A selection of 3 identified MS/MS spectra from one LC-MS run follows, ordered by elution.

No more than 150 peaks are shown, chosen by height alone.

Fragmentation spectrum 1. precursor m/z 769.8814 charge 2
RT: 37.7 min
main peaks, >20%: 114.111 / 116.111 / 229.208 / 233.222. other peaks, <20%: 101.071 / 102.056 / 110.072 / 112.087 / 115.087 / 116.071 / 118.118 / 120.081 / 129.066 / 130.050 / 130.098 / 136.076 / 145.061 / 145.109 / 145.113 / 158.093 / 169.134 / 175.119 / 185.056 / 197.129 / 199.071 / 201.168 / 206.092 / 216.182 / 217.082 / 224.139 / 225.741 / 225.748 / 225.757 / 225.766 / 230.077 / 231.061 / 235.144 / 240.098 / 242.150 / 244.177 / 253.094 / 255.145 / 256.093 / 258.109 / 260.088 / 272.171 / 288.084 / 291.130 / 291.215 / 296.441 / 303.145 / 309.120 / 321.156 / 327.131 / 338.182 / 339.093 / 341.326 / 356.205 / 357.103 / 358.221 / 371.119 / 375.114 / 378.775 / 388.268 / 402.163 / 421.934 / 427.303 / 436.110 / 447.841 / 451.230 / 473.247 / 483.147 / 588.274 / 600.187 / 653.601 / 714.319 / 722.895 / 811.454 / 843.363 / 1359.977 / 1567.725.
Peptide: [iTRAQ4plex]-VNDDGSEQLVYR
Assignment confidence: almost certain
Fragment annotation: 101.071 [imm Q], 102.056 [imm E], 112.087 [imm R-17], 114.111 [reporter ion], 116.111 [reporter ion], 136.076 [imm Y], 145.109 [whole tag], 158.093 [y1-17], 175.119 [y1], 216.182 [a1], 244.177 [b1], 321.156 [y2-17], 338.182 [y2], 358.221 [b2], 473.247 [b3], 588.274 [b4], 714.319 [b6-18], 843.363 [b7-18]

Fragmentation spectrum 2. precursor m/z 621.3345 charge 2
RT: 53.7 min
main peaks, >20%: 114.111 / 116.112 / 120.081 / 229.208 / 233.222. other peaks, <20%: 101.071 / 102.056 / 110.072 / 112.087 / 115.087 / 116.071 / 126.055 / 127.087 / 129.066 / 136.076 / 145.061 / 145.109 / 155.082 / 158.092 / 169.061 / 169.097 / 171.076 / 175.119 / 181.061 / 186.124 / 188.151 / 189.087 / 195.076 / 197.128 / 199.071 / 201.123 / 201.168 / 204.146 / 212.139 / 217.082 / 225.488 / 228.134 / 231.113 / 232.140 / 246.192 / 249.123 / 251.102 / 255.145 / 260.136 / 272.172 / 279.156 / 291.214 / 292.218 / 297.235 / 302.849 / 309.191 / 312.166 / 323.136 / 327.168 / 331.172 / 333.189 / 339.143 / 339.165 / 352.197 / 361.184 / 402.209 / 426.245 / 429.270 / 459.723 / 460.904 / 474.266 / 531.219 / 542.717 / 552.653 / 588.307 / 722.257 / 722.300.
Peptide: [iTRAQ4plex]-SEINVEGPPR
Assignment confidence: highly likely
Fragment annotation: 102.056 [imm E], 112.087 [imm R-17], 114.111 [reporter ion], 116.112 [reporter ion], 145.109 [whole tag], 158.092 [y1-17], 175.119 [y1], 204.146 [a1], 232.140 [b1], 255.145 [y2-17], 272.172 [y2], 333.189 [a2], 352.197 [y3-17], 361.184 [b2], 426.245 [y4], 474.266 [b3], 588.307 [b4]

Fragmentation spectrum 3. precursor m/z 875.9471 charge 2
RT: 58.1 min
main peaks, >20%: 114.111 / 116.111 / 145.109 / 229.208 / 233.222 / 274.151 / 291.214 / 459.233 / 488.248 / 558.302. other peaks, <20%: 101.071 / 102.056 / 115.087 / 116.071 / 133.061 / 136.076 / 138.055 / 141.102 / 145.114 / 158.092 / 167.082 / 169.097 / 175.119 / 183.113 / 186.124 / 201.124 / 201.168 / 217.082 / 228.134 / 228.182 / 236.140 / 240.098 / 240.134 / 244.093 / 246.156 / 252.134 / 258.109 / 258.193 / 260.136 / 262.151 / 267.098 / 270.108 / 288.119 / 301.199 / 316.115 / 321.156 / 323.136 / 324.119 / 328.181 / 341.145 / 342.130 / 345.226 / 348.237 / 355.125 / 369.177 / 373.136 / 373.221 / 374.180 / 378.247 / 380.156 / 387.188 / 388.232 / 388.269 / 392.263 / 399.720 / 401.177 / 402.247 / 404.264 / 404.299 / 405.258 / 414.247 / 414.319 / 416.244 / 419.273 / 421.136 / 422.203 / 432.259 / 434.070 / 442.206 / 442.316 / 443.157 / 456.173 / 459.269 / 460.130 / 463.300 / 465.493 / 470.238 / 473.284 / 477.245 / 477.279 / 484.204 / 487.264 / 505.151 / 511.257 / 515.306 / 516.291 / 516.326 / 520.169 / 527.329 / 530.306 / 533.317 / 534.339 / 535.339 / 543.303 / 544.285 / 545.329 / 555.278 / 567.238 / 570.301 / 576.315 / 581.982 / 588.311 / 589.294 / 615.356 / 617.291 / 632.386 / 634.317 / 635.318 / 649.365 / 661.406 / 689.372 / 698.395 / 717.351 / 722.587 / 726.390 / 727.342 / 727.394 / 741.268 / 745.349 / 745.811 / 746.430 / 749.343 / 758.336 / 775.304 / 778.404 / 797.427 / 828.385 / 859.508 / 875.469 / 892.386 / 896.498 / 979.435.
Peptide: [iTRAQ4plex]-EVDEQM[Oxidation]LNVQNK[iTRAQ4plex]
Assignment confidence: almost certain
Fragment annotation: 101.071 [imm Q], 102.056 [imm E], 114.111 [reporter ion], 116.111 [reporter ion], 145.109 [whole tag], 246.156 [a1], 274.151 [b1], 291.214 [y1], 345.226 [a2], 355.125 [int DEQ-18], 373.136 [int DEQ], 373.221 [b2], 388.232 [y2-17], 405.258 [y2], 470.238 [b3-18], 488.248 [b3], 515.306 [y3-18], 516.291 [y3-17], 520.169 [int DEQM[Oxidation]], 533.317 [y3], 589.294 [a4], 615.356 [y4-17], 617.291 [b4], 632.386 [y4], 717.351 [a5], 727.342 [b5-18], 745.349 [b5], 746.430 [y5], 828.385 [b6-64], 859.508 [y6], 892.386 [b6]

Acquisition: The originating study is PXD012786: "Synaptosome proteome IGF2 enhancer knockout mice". The sample originates from Mus musculus. An enhancer in the IGF2 locus found hypomethylated in neurons of people with major psychosis was deleted in mice to test its role in dopamine function. Striatal synaptosomes from wild-type and Igf2 enhancer knockout mice (two pools of three mice per genotype) were compared by iTRAQ 4-plex quantitative proteomics. Sample details: strain: 129S1 background; material: striatal synaptosomes; itraq channels: wild type and Igf2 enhancer knockout striatum pools. Protein digestion was performed with trypsin. Instrument of acquisition: Q Exactive.